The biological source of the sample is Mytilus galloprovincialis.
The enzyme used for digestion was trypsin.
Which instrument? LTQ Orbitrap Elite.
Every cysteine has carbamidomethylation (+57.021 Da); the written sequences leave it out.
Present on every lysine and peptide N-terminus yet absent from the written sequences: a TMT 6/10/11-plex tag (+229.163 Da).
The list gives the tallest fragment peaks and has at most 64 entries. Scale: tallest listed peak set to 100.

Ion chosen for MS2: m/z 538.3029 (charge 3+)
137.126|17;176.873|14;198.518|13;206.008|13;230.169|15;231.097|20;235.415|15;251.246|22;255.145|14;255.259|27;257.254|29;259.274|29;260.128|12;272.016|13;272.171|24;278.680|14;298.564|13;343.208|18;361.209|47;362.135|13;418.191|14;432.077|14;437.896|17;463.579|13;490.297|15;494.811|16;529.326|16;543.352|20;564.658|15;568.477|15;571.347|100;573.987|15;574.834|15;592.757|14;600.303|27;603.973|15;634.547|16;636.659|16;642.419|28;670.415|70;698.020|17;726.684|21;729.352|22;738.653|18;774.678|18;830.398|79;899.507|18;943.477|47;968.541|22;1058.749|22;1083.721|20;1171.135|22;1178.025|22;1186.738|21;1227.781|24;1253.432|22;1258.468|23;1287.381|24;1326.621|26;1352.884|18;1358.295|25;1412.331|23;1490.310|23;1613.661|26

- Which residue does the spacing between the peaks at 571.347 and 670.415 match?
  The distance between the peaks is 99.068, which fits the residue mass of valine (V), 99.068.

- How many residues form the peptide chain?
  Length: 12 residues.

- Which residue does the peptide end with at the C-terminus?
  That is arginine (R).

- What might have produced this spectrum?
  MPLVITEEQAPR, probability 0.99

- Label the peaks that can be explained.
  b3	571.347
y7	830.398
b4	670.415
b1	361.209
y8	943.477
a4	642.419
y5	600.303
y2	272.171
y6	729.352
a3	543.352
y3	343.208
intact tag	230.169
y2-17	255.145

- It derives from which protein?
  Neural cell adhesion molecule (MGAL_10B029499, A0A8B6EE91), residues 120 to 131.

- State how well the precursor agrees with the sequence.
  Calculation gives m/z 538.3025, hence an error of +0.7 ppm.